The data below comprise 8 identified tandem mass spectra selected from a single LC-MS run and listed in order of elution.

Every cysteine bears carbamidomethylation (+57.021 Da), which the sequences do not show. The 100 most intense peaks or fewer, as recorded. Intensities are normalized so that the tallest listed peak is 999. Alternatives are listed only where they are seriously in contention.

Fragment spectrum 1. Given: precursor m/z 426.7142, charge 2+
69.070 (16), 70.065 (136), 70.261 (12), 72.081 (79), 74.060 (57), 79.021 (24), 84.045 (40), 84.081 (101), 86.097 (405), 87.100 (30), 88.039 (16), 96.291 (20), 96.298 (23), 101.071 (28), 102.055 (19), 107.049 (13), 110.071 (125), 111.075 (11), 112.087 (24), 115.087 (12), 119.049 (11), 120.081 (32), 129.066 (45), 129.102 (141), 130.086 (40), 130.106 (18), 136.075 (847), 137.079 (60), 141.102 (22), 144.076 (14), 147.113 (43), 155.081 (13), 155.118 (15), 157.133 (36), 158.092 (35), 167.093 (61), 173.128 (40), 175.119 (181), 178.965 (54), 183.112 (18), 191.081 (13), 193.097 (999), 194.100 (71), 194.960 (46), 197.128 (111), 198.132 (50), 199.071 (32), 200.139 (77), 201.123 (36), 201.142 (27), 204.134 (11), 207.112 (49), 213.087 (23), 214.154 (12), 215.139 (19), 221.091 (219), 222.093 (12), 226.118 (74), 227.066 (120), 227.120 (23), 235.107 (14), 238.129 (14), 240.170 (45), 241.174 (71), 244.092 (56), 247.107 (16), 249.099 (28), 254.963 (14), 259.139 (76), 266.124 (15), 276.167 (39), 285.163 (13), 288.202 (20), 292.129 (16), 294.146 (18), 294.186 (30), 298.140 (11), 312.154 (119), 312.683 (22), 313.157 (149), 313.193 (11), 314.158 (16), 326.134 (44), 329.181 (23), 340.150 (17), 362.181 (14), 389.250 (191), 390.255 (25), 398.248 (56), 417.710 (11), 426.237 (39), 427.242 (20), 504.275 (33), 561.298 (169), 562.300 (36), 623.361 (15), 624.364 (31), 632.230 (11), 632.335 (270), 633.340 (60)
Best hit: GYAGDITR [0.99]
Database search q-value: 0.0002
Protein: Xaa-Pro aminopeptidase (pepP, P15034)
Fragment annotation: 175.119 (y1) | 276.167 (y2) | 389.250 (y3) | 504.275 (y4) | 561.298 (y5) | 632.335 (y6) | 221.091 (b2) | 292.129 (b3) | 158.092 (y1-NH3) | 259.139 (y2-NH3) | 193.097 (a2) | 417.710 (parent-H2O^2) | 101.071 (internal AG-CO) | 129.066 (internal AG) | 197.128 (internal IT-H2O) | 207.112 (internal YA-CO) | 215.139 (internal IT) | 235.107 (internal YA) | 244.092 (internal AGD) | 74.060 (immonium T) | 86.097 (immonium L/I) | 88.039 (immonium D) | 112.087 (immonium R-NH3) | 136.075 (immonium Y) | 87.100 (immonium L/I 13C) | 137.079 (immonium Y 13C) | 194.100 (a2 13C) | 222.093 (b2 13C) | 390.255 (y3 13C) | 562.300 (y5 13C) | 633.340 (y6 13C)

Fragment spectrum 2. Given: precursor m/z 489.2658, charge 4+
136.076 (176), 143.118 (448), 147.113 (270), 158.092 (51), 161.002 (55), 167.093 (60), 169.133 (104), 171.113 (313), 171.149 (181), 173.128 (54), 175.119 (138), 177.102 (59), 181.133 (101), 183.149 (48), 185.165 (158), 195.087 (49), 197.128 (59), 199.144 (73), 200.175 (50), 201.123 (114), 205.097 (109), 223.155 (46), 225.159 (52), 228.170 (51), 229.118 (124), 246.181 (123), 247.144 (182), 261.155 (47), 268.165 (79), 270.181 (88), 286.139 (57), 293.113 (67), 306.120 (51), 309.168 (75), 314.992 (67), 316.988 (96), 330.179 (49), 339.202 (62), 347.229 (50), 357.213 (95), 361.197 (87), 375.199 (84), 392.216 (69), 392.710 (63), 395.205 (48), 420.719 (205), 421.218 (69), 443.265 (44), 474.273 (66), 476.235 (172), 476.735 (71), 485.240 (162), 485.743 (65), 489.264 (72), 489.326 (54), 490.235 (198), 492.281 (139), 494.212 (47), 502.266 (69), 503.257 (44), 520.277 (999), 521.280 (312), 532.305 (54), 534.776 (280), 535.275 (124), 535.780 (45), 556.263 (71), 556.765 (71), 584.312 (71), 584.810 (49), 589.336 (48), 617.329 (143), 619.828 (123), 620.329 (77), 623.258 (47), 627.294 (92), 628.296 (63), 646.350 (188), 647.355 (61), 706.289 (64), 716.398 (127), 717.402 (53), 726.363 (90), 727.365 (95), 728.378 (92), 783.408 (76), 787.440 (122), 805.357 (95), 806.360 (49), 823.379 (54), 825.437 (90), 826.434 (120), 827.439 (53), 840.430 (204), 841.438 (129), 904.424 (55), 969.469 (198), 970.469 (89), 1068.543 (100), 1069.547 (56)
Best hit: KVEYPVAVVEGHNNATVK [0.99]
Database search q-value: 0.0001
Protein: Molybdate-binding protein ModA (modA, P37329)
Fragment annotation: 147.113 (y1) | 246.181 (y2) | 347.229 (y3) | 532.305 (y5) | 646.350 (y6) | 783.408 (y7) | 840.430 (y8) | 420.719 (y8^2) | 969.469 (y9) | 485.240 (y9^2) | 1068.543 (y10) | 534.776 (y10^2) | 584.312 (y11^2) | 619.828 (y12^2) | 228.170 (b2) | 357.213 (b3) | 520.277 (b4) | 617.329 (b5) | 309.168 (b5^2) | 716.398 (b6) | 787.440 (b7) | 201.123 (y4-NH3^2) | 476.235 (y9-H2O^2) | 339.202 (b3-H2O) | 502.266 (b4-H2O) | 200.175 (a2) | 492.281 (a4) | 589.336 (a5) | 489.264 (parent^4) | 143.118 (internal VA-CO) | 167.093 (internal GH-CO) | 169.133 (internal PV-CO) | 171.113 (internal VA) | 171.149 (internal VV-CO) | 195.087 (internal GH) | 197.128 (internal PV) | 199.144 (internal VV) | 229.118 (internal VE) | 268.165 (internal PVA) | 270.181 (internal VAV) | 286.139 (internal VEG) | 293.113 (internal EY) | 136.076 (immonium Y) | 421.218 (y8^2 13C) | 476.735 (y9-H2O^2 13C) | 485.743 (y9^2 13C) | 521.280 (b4 13C) | 535.275 (y10^2 13C) | 535.780 (y10^2 13C2) | 584.810 (y11^2 13C) | 620.329 (y12^2 13C) | 647.355 (y6 13C) | 717.402 (b6 13C) | 841.438 (y8 13C) | 970.469 (y9 13C) | 1069.547 (y10 13C)

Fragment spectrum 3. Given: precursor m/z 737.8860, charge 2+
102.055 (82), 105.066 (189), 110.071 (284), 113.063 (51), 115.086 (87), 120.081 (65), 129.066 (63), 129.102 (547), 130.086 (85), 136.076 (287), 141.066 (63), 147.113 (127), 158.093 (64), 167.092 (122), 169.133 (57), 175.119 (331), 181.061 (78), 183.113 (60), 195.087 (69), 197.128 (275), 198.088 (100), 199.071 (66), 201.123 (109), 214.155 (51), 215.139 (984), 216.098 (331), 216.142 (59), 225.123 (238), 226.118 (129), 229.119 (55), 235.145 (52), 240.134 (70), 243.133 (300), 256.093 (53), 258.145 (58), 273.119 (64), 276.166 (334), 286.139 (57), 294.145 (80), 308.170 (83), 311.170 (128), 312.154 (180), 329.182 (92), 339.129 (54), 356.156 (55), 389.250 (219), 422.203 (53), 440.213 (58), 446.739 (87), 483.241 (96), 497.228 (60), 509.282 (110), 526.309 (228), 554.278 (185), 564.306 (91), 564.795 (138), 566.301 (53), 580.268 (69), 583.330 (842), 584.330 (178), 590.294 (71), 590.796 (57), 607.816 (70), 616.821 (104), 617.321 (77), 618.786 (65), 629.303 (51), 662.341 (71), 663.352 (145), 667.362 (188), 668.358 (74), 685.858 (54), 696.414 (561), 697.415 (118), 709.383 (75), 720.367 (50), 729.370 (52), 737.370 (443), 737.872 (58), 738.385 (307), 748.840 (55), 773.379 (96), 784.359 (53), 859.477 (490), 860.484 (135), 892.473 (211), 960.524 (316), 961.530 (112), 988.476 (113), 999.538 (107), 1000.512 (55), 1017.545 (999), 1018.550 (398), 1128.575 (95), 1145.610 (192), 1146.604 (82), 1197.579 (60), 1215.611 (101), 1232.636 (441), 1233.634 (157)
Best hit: ELSQGTYLGHITR [0.99]
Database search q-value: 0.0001
Protein: tRNA-dihydrouridine(20/20a) synthase (dusA, Q8X5V6)
Fragment annotation: 175.119 (y1) | 276.166 (y2) | 389.250 (y3) | 526.309 (y4) | 583.330 (y5) | 696.414 (y6) | 859.477 (y7) | 960.524 (y8) | 1017.545 (y9) | 509.282 (y9^2) | 1145.610 (y10) | 1232.636 (y11) | 616.821 (y11^2) | 243.133 (b2) | 158.093 (y1-NH3) | 566.301 (y5-NH3) | 999.538 (y9-H2O) | 1000.512 (y9-NH3) | 1128.575 (y10-NH3) | 564.306 (y10-H2O^2) | 564.795 (y10-NH3^2) | 1215.611 (y11-NH3) | 607.816 (y11-H2O^2) | 225.123 (b2-H2O) | 312.154 (b3-H2O) | 440.213 (b4-H2O) | 102.055 (a1) | 215.139 (a2) | 729.370 (parent-NH3^2) | 167.092 (internal GH-CO) | 183.113 (internal LS-H2O) | 195.087 (internal GH) | 198.088 (internal SQ-H2O) | 201.123 (internal LS) | 216.098 (internal SQ) | 273.119 (internal SQG) | 308.170 (internal LGH) | 311.170 (internal LSQ-H2O) | 329.182 (internal LSQ) | 110.071 (immonium H) | 136.076 (immonium Y) | 216.142 (a2 13C) | 584.330 (y5 13C) | 617.321 (y11^2 13C) | 697.415 (y6 13C) | 860.484 (y7 13C) | 961.530 (y8 13C) | 1018.550 (y9 13C) | 1146.604 (y10 13C) | 1233.634 (y11 13C)

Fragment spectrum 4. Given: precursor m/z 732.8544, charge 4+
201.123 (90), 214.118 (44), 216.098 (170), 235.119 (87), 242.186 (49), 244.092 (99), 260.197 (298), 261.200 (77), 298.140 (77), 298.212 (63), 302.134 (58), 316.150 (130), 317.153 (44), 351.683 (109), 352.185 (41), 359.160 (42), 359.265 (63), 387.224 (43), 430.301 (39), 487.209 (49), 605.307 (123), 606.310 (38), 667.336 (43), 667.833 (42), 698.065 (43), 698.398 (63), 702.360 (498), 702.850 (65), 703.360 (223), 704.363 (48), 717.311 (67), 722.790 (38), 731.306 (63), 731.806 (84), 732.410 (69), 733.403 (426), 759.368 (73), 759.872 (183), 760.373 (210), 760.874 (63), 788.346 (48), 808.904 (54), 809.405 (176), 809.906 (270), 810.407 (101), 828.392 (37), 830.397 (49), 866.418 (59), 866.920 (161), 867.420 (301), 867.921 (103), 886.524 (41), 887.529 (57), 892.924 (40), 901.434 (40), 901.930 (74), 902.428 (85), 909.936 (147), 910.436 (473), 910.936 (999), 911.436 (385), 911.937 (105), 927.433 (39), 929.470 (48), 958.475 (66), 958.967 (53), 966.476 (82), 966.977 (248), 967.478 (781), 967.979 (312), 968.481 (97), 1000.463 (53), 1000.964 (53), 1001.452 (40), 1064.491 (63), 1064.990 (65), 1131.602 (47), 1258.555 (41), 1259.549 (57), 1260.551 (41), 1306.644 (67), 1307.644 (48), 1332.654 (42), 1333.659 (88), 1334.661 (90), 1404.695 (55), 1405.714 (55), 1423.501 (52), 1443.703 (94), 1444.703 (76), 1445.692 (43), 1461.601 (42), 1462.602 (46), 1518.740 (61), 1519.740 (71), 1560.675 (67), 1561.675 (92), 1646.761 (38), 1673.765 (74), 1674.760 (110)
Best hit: MRHYEIVFMVHPDQSEQVPGMIER [0.99]
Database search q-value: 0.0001
Protein: Small ribosomal subunit protein bS6 (rpsF, P0A4D1)
Fragment annotation: 605.307 (y5) | 702.360 (y6) | 351.683 (y6^2) | 717.311 (b5) | 359.160 (b5^2) | 830.397 (b6) | 929.470 (b7) | 1306.644 (b10) | 1443.703 (b11) | 828.392 (b13^2) | 1000.463 (b16^2) | 1064.491 (b17^2) | 927.433 (b15-NH3^2) | 352.185 (y6^2 13C) | 606.310 (y5 13C) | 703.360 (y6 13C) | 704.363 (y6 13C2) | 1000.964 (b16^2 13C) | 1064.990 (b17^2 13C) | 1307.644 (b10 13C) | 1444.703 (b11 13C)

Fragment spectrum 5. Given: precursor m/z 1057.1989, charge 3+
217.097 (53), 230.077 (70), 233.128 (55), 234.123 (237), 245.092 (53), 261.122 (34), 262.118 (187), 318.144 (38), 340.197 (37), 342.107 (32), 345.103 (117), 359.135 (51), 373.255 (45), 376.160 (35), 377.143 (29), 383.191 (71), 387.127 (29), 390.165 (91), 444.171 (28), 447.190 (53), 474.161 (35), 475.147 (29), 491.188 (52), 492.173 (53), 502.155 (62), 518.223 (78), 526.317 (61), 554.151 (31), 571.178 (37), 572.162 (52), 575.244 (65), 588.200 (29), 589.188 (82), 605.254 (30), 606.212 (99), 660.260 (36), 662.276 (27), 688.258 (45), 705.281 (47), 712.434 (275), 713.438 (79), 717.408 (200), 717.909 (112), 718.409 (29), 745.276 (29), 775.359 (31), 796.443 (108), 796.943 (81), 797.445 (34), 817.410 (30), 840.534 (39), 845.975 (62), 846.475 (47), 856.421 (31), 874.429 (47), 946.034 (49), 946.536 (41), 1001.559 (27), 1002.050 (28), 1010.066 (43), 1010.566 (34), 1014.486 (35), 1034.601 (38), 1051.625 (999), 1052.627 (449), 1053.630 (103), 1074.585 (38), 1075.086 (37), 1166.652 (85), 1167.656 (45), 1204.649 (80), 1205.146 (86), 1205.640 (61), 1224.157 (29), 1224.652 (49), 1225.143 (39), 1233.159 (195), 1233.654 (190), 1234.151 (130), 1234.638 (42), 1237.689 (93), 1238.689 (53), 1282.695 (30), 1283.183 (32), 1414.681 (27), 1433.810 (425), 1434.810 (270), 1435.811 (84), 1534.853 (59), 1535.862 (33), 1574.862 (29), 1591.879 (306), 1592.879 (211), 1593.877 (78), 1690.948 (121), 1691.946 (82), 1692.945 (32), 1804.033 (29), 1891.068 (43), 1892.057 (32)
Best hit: NFNDDVGPYEQSLVGTPVADPNKPLEVVR [0.99]
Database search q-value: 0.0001
Protein: Hydrogenase-2 large chain (hybC, P0ACE1)
Fragment annotation: 373.255 (y3) | 712.434 (y6) | 840.534 (y7) | 1051.625 (y9) | 526.317 (y9^2) | 1166.652 (y10) | 1237.689 (y11) | 1433.810 (y13) | 717.408 (y13^2) | 1534.853 (y14) | 1591.879 (y15) | 796.443 (y15^2) | 1690.948 (y16) | 845.975 (y16^2) | 1804.033 (y17) | 1891.068 (y18) | 946.034 (y18^2) | 1010.066 (y19^2) | 1074.585 (y20^2) | 1204.649 (y22^2) | 1233.159 (y23^2) | 1282.695 (y24^2) | 262.118 (b2) | 376.160 (b3) | 491.188 (b4) | 606.212 (b5) | 705.281 (b6) | 1034.601 (y9-NH3) | 1574.862 (y15-NH3) | 1001.559 (y19-NH3^2) | 1224.157 (y23-H2O^2) | 1224.652 (y23-NH3^2) | 245.092 (b2-NH3) | 359.135 (b3-NH3) | 474.161 (b4-NH3) | 588.200 (b5-H2O) | 589.188 (b5-NH3) | 688.258 (b6-NH3) | 745.276 (b7-NH3) | 234.123 (a2) | 230.077 (internal ND) | 233.128 (internal PY-CO) | 261.122 (internal PY) | 318.144 (internal GPY) | 340.197 (internal PNK) | 345.103 (internal NDD) | 377.143 (internal FND) | 383.191 (internal PVAD) | 390.165 (internal PYE) | 444.171 (internal NDDV) | 447.190 (internal GPYE) | 492.173 (internal FNDD) | 518.223 (internal PYEQ) | 605.254 (internal PYEQS) | 713.438 (y6 13C) | 717.909 (y13^2 13C) | 718.409 (y13^2 13C2) | 796.943 (y15^2 13C) | 797.445 (y15^2 13C2) | 846.475 (y16^2 13C) | 946.536 (y18^2 13C) | 1010.566 (y19^2 13C) | 1052.627 (y9 13C) | 1053.630 (y9 13C2) | 1075.086 (y20^2 13C) | 1167.656 (y10 13C) | 1205.146 (y22^2 13C) | 1205.640 (y22^2 13C2) | 1225.143 (y23-NH3^2 13C) | 1233.654 (y23^2 13C) | 1234.151 (y23^2 13C2) | 1238.689 (y11 13C) | 1434.810 (y13 13C) | 1435.811 (y13 13C2) | 1535.862 (y14 13C) | 1592.879 (y15 13C) | 1593.877 (y15 13C2) | 1691.946 (y16 13C) | 1692.945 (y16 13C2) | 1892.057 (y18 13C)

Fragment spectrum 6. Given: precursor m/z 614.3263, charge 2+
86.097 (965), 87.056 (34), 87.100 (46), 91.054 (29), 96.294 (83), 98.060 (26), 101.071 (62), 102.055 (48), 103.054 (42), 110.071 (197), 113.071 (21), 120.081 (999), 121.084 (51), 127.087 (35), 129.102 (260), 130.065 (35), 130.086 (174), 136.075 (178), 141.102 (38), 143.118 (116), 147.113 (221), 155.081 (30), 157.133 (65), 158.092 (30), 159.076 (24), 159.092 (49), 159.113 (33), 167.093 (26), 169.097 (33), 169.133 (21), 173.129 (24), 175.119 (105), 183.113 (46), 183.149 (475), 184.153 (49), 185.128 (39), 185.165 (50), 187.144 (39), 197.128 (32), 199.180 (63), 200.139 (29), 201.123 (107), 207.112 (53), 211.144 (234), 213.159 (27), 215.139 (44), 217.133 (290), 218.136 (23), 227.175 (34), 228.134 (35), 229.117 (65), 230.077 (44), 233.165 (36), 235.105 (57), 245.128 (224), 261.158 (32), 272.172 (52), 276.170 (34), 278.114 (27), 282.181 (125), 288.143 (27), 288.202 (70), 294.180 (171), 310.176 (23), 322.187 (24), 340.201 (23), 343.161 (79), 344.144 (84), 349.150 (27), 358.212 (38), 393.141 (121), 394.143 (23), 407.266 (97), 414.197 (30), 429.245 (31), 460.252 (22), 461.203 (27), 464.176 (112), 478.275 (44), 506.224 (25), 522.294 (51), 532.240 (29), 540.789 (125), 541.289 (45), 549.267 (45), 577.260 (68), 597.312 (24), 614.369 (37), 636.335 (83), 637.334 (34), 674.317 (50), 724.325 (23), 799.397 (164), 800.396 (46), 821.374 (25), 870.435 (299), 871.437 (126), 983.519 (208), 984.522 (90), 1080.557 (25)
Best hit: FPLAYNDLFK [0.99]
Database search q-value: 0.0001
Protein: Soluble lytic murein transglycosylase (slt, P0AGC4)
Fragment annotation: 147.113 (y1) | 294.180 (y2) | 407.266 (y3) | 522.294 (y4) | 636.335 (y5) | 799.397 (y6) | 870.435 (y7) | 983.519 (y8) | 540.789 (y9^2) | 245.128 (b2) | 358.212 (b3) | 429.245 (b4) | 821.374 (b7) | 129.102 (y1-H2O) | 130.086 (y1-NH3) | 276.170 (y2-H2O) | 340.201 (b3-H2O) | 217.133 (a2) | 157.133 (internal LA-CO) | 183.149 (internal PL-CO) | 185.128 (internal LA) | 201.123 (internal DL-CO) | 211.144 (internal PL) | 229.117 (internal DL) | 230.077 (internal ND) | 233.165 (internal LF-CO) | 261.158 (internal LF) | 278.114 (internal YN) | 282.181 (internal PLA) | 343.161 (internal NDL) | 349.150 (internal AYN) | 393.141 (internal YND) | 464.176 (internal AYND) | 506.224 (internal YNDL) | 674.317 (internal PLAYND) | 86.097 (immonium L/I) | 87.056 (immonium N) | 120.081 (immonium F) | 136.075 (immonium Y) | 87.100 (immonium L/I 13C) | 121.084 (immonium F 13C) | 184.153 (internal PL-CO 13C) | 218.136 (a2 13C) | 394.143 (internal YND 13C) | 541.289 (y9^2 13C) | 637.334 (y5 13C) | 800.396 (y6 13C) | 871.437 (y7 13C) | 984.522 (y8 13C)

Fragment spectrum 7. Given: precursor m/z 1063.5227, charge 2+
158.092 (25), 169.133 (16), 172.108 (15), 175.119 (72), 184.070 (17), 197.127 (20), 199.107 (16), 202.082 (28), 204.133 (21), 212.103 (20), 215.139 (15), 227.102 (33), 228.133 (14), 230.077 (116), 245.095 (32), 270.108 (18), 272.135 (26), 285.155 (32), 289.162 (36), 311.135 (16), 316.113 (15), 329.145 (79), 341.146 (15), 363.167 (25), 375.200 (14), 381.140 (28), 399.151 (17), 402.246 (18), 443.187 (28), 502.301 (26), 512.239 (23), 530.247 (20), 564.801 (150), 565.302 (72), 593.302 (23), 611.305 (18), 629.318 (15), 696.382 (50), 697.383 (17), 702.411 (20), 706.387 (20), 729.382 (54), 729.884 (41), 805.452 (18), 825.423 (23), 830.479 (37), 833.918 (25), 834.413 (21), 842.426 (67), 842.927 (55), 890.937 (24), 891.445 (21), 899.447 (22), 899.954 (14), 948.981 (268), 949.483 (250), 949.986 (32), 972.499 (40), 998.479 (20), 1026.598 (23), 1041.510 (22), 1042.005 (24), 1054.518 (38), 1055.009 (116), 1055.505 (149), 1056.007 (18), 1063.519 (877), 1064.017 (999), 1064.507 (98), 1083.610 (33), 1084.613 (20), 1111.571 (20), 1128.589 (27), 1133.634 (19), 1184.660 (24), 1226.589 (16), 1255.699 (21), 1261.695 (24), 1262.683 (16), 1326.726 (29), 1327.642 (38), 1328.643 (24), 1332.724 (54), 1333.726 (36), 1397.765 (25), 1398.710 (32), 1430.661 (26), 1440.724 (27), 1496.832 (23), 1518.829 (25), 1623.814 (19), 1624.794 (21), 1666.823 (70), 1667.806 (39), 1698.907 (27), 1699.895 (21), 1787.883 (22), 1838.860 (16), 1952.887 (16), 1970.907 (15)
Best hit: NDVNPEITDRFEFFIGGR [0.99]
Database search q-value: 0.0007
Fragment annotation: 175.119 (y1) | 289.162 (y3) | 402.246 (y4) | 696.382 (y6) | 825.423 (y7) | 972.499 (y8) | 1128.589 (y9) | 564.801 (y9^2) | 729.382 (y12^2) | 842.426 (y14^2) | 899.447 (y15^2) | 948.981 (y16^2) | 230.077 (b2) | 329.145 (b3) | 443.187 (b4) | 1430.661 (b12) | 158.092 (y1-NH3) | 272.135 (y3-NH3) | 1111.571 (y9-NH3) | 1226.589 (y10-NH3) | 1327.642 (y11-NH3) | 1440.724 (y12-NH3) | 1666.823 (y14-NH3) | 833.918 (y14-NH3^2) | 890.937 (y15-NH3^2) | 311.135 (b3-H2O) | 202.082 (a2) | 1054.518 (parent-H2O^2) | 1055.009 (parent-NH3^2) | 1063.519 (parent^2) | 197.127 (internal IT-H2O) | 199.107 (internal PE-CO) | 212.103 (internal NP) | 215.139 (internal IT) | 227.102 (internal PE) | 228.133 (internal IGG) | 341.146 (internal NPE) | 375.200 (internal FIGG) | 565.302 (y9^2 13C) | 697.383 (y6 13C) | 729.884 (y12^2 13C) | 834.413 (y14-NH3^2 13C) | 842.927 (y14^2 13C) | 891.445 (y15-NH3^2 13C) | 899.954 (y15^2 13C) | 949.483 (y16^2 13C) | 949.986 (y16^2 13C2) | 1055.505 (parent-NH3^2 13C) | 1056.007 (parent-NH3^2 13C2) | 1064.017 (parent^2 13C) | 1328.643 (y11-NH3 13C)

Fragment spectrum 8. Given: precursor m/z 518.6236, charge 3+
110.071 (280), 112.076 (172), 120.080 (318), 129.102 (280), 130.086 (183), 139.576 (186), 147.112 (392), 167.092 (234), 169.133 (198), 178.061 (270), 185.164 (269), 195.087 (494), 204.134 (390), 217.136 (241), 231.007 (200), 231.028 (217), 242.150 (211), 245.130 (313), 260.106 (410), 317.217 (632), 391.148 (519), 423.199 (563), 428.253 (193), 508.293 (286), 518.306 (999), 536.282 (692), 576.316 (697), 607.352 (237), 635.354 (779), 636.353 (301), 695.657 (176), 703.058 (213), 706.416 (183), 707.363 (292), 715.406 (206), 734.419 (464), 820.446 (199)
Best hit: GHLDLVVLMMQLGK [0.99]
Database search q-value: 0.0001
Protein: Riboflavin biosynthesis protein RibD (ribD, P25539)
Fragment annotation: 147.112 (y1) | 204.134 (y2) | 317.217 (y3) | 576.316 (y5) | 707.363 (y6) | 820.446 (y7) | 195.087 (b2) | 423.199 (b4) | 536.282 (b5) | 635.354 (b6) | 734.419 (b7) | 129.102 (y1-H2O) | 130.086 (y1-NH3) | 428.253 (y4-NH3) | 167.092 (a2) | 607.352 (a6) | 217.136 (internal LM-CO) | 242.150 (internal QL) | 245.130 (internal LM) | 260.106 (internal MQ) | 391.148 (internal MMQ) | 110.071 (immonium H) | 636.353 (b6 13C)

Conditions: Organism of origin: Escherichia coli. Proteolytic enzyme: trypsin. Instrument used: Q Exactive. Fragmentation used: HCD.